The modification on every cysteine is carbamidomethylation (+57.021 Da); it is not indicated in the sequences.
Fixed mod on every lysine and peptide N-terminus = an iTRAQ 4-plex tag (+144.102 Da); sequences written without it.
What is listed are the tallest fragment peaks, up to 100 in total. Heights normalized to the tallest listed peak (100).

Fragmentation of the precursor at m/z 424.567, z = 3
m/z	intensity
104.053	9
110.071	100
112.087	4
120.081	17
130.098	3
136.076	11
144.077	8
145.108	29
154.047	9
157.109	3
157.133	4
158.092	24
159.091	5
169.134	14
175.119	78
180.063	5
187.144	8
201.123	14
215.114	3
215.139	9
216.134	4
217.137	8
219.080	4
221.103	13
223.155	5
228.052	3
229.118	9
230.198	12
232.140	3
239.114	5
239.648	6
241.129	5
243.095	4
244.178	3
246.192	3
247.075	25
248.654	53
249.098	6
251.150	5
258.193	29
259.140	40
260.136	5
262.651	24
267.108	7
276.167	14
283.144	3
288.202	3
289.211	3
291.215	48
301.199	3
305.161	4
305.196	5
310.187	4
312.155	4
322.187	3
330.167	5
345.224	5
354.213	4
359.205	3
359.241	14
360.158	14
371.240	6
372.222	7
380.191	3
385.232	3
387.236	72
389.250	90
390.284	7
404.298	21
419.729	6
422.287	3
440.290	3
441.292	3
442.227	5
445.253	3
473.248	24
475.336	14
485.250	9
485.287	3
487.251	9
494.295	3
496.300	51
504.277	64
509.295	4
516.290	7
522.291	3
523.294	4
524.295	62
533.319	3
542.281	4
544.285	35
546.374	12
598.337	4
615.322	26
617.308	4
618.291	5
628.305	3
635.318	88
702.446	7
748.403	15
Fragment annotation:
175.119 y1
276.167 y2
389.250 y3
504.277 y4
635.318 y5
748.403 y6
258.193 b1
387.236 b2
524.295 b3
262.651 b3^2
442.227 b6^2
157.109 y1-H2O
158.092 y1-NH3
259.140 y2-NH3
371.240 y3-H2O
372.222 y3-NH3
487.251 y4-NH3
617.308 y5-H2O
618.291 y5-NH3
310.187 b4-H2O^2
230.198 a1
359.241 a2
496.300 a3
187.144 int. LT-CO
201.123 int. DL-CO
215.139 int. LT
219.080 int. MD-CO
223.155 int. HI-CO
229.118 int. DL
239.114 int. EH-CO
247.075 int. MD
249.098 int. EH-H2O
251.150 int. HI
267.108 int. EH
312.155 int. DLT-H2O
330.167 int. DLT
360.158 int. IMD
380.191 int. EHI
104.053 imm M
110.071 imm H
112.087 imm R-NH3
145.108 tag ion
Putative peptide: LEHIMDLTR
Reliability: confident, 99%
Could also be: none
Modified residues: only the fixed ones; Elemental formula: C52[13C]3H94N15[15N]O16S; Intensity explained: 67%; Bond coverage: 8 of 8; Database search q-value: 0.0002; Organism: Mus musculus; Stretches of unproven order: none

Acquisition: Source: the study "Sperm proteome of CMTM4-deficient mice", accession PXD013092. Taxon: Mus musculus. Sample conditions: material: sperm; itraq mix: Cmtm4 knockout and wild type. Protein digestion was performed with trypsin. What were the spectra measured on? Q Exactive.